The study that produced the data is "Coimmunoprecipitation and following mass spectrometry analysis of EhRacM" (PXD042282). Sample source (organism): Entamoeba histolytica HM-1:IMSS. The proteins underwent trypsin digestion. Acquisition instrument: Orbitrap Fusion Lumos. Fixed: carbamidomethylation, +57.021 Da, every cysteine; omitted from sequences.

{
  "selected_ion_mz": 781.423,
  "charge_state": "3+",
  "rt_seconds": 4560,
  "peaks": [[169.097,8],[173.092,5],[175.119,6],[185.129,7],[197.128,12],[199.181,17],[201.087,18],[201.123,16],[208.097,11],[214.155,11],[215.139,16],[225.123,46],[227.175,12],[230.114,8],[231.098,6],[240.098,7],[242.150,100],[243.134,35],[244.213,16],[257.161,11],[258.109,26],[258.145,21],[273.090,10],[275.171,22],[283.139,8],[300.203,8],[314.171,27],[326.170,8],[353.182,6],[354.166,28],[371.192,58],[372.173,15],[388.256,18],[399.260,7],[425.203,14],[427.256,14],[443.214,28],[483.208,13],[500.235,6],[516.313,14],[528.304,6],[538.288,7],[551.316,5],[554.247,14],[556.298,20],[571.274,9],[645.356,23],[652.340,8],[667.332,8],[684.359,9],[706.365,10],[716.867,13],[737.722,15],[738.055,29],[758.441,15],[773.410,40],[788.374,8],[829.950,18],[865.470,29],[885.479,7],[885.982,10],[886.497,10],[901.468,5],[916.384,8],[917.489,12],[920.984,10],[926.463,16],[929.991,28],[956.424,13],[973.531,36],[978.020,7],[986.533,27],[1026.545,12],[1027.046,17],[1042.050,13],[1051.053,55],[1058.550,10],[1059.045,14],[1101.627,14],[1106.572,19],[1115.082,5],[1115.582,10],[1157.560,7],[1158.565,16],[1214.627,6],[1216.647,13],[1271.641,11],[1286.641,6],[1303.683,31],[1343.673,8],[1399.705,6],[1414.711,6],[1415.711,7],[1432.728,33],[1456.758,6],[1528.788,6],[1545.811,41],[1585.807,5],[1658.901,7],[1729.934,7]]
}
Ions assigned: 275.171 (y2 +QK); 388.256 (y3 +L); 516.313 (y4 +Q); 645.356 (y5 +E); 758.441 (y6 +I); 886.497 (y7 +Q); 973.531 (y8 +S); 1101.627 (y9 +K); 551.316 (y9^2+); 1216.647 (y10 +D); 1303.683 (y11 +S); 652.340 (y11^2+); 1432.728 (y12 +E); 716.867 (y12^2+); 1545.811 (y13 +L); 773.410 (y13^2+); 1658.901 (y14 +I); 829.950 (y14^2+); 1729.934 (y15 +A); 865.470 (y15^2+); 929.991 (y16^2+ +E); 986.533 (y17^2+ +L); 1051.053 (y18^2+ +E); 1115.082 (y19^2+ +Q); 242.150 (b2 +IQ); 371.192 (b3 +E); 684.359 (b6 +LEA); 1456.758 (b13); 257.161 (y2-H2O); 258.145 (y2-NH3); 1414.711 (y12-H2O); 1415.711 (y12-NH3); 1528.788 (y13-NH3); 920.984 (y16-H2O^2+); 1042.050 (y18-H2O^2+); 1106.572 (y19-NH3^2+); 225.123 (b2-NH3); 353.182 (b3-H2O); 354.166 (b3-NH3); 667.332 (b6-NH3); 214.155 (a2); 173.092 (int. EA-CO); 185.129 (int. AI); 199.181 (int. IL-CO); 201.087 (int. EA); 215.139 (int. EL-CO); 227.175 (int. IL); 230.114 (int. QE-CO); 240.098 (int. QE-H2O); 243.134 (int. EL); 258.109 (int. QE); 314.171 (int. LEA); 372.173 (int. ELE); 427.256 (int. LEAI); 443.214 (int. ELEA); 500.235 (int. QELE); 1115.582 (y19^2+ isotope)
Proposed sequence: IQELEAILESDKSQIEQLQK [very high]
Modified residues: none
Monoisotopic mass: 2341.2377 Da
Intensity explained: 71%